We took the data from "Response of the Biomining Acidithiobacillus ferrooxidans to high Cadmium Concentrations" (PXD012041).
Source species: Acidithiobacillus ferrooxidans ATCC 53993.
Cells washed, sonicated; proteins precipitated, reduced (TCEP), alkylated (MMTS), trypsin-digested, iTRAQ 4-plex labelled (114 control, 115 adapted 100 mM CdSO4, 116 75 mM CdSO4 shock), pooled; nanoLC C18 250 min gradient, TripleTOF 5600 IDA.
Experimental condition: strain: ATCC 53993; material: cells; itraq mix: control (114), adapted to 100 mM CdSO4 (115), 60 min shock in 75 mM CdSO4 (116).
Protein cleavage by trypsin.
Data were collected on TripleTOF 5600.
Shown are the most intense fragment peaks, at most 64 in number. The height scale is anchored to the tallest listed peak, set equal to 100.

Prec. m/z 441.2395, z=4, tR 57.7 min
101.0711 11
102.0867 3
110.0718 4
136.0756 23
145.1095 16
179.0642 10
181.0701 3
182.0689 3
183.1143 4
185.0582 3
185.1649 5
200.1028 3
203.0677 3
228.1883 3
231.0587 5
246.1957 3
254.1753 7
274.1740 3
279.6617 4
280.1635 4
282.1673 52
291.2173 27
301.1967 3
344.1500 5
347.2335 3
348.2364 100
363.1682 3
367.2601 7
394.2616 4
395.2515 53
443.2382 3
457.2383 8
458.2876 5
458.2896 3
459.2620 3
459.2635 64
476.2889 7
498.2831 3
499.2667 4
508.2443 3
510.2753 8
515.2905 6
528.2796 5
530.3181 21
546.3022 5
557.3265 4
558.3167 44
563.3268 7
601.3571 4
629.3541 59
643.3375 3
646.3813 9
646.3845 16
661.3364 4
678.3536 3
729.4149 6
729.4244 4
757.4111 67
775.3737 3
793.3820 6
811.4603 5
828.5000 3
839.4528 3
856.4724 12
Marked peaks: 348.2364 [y2], 757.4111 [b5], 459.2635 [y3-NH3], 629.3541 [b4], 395.2515 [b2], 282.1673 [b1], 558.3167 [b3], 291.2173 [y1], 136.0756 [immonium Y], 530.3181 [a3], 145.1095 [whole tag], 856.4724 [b6], 101.0711 [immonium Q], 254.1753 [a1], 563.3268 [y4], 367.2601 [a2], 476.2889 [y3], 729.4149 [a5], 793.3820 [y6], 546.3022 [y4-NH3], 458.2876 [y3-H2O], 601.3571 [a4], 110.0718 [immonium H], 279.6617 [b3²⁺], 200.1028 [internal AQ], 775.3737 [y6-H2O], 839.4528 [b6-NH3], 678.3536 [y5], 363.1682 [internal YAQ], 203.0677 [internal DS]
Suggested sequence: (itraq4)-HIYAQVIDDSQGK(itraq4), very strong, 99%
Chemical formula: C72[13C]6H124N20[15N]2O24 | Monoisotopic mass: 1760.9301 Da | Precursor mass error: -0.7 ppm | Share of listed intensity explained: 80% | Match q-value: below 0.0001 | Source protein: Large ribosomal subunit protein uL18 (rplR, B5ELZ5) | Observed mass: 1760.929 Da | Residues the ladder does not order: none